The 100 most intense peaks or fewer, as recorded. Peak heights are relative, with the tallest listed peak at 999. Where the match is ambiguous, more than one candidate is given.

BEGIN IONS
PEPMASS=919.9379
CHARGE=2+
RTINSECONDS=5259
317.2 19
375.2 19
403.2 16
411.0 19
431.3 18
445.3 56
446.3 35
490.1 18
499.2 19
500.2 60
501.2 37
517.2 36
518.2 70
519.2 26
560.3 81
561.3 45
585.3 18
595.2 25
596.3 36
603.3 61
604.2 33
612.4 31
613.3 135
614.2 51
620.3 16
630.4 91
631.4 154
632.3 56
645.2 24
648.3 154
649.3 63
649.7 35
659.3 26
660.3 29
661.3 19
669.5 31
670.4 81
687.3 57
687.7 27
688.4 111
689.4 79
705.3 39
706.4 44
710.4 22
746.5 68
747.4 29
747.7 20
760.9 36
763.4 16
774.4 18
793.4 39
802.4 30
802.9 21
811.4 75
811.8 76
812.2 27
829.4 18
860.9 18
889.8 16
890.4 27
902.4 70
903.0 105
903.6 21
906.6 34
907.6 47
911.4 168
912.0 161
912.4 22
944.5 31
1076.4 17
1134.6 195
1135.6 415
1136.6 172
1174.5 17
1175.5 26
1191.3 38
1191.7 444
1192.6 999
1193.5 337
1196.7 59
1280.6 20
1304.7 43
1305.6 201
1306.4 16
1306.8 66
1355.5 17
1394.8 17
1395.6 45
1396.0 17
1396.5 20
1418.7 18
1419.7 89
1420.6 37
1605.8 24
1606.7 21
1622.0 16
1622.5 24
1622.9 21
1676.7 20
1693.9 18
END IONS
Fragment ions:
445.3 → y4
517.2 → b5-H2O
518.2 → b5-NH3
519.2 → b5-NH3 13C
560.3 → y5
596.3 → y11(2+)
630.4 → b6-H2O
631.4 → b6-NH3
632.3 → b6-NH3 13C
648.3 → b6
649.3 → b6 13C
659.3 → y6
687.3 → b7-H2O
688.4 → b7-NH3
705.3 → b7
746.5 → y7
747.4 → y7 13C
802.4 → b8
906.6 → y8
1134.6 → y10
1191.7 → y11
1304.7 → y12
Ranked matches:
  FATTNLGPMC[Carbamidomethyl]SVDNLAK 0.99
Molecular formula: C78H127N21O26S2; Backbone bonds with an ion: 9 of 16; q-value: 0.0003; Taxon: Prymnesium parvum; Measured neutral mass: 1837.861 Da

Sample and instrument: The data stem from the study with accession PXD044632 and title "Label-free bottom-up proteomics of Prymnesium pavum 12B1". The specimen is from Prymnesium parvum. The sample: strain: 12B1; material: lyophilized cell pellet; extract: tryptic peptides (urea/SDS lysate). Proteins were cut into peptides with trypsin. Instrument and fragmentation method: Orbitrap Fusion, CID. The fragment scans are low resolution (about ±0.5 m/z).